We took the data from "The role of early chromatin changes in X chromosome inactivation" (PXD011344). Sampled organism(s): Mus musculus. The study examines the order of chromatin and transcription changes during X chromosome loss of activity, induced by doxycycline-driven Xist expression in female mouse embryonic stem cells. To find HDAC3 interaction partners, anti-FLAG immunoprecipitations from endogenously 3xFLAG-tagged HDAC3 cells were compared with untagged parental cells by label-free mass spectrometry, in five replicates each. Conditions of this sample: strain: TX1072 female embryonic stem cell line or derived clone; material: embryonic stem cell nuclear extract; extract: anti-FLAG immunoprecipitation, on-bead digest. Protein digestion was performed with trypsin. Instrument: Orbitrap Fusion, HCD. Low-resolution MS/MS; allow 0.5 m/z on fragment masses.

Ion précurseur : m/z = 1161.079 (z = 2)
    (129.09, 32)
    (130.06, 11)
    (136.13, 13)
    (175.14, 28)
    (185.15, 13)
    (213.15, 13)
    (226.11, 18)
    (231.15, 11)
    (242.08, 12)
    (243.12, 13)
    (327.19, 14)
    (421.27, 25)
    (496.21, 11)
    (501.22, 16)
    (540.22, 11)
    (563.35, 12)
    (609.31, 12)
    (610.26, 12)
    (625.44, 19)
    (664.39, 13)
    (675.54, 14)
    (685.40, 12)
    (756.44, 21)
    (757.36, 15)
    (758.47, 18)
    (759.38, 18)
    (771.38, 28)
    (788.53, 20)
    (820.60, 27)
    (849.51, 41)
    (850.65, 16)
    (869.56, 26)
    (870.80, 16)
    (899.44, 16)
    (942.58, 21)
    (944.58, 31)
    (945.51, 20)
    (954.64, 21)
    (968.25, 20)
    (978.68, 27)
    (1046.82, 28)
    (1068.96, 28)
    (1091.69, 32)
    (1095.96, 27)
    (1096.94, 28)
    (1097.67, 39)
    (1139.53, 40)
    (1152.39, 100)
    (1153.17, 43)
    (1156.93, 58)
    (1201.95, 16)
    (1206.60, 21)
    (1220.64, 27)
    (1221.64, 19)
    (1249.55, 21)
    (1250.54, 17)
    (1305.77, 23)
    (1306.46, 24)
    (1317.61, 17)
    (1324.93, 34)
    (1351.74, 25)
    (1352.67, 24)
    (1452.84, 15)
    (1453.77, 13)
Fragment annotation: 175.14 -> y1 +R | 421.27 -> y3 +VF | 664.39 -> y5 +QD | 849.51 -> y7 +GK | 978.68 -> y8 +E | 1091.69 -> y9 +L | 1220.64 -> y10 +E | 1351.74 -> y11 +M | 1452.84 -> y12 +T | 1046.82 -> y17^2+ | 540.22 -> b4 | 756.44 -> b6 +SE | 869.56 -> b7 +L | 213.15 -> b2-NH3 | 609.31 -> b5-H2O | 942.58 -> a8 | 1152.39 -> precursor-H2O^2+ | 136.13 -> imm Y | 850.65 -> y7 isotope | 1221.64 -> y10 isotope | 1352.67 -> y11 isotope | 1453.77 -> y12 isotope
Best match: KTYFSELTMELEGKQDVFR
P(correct): 99%
Formula: C104H161N25O33S; Monoisotopic mass: 2320.1409 Da; Explained intensity: 38%; Bond coverage: 12 of 18; Protein match: Microtubule-actin cross-linking factor 1, isoforms 1/2/3/4 (Macf1, Q9QXZ0); Position in protein: 719-737; Organism: Mus musculus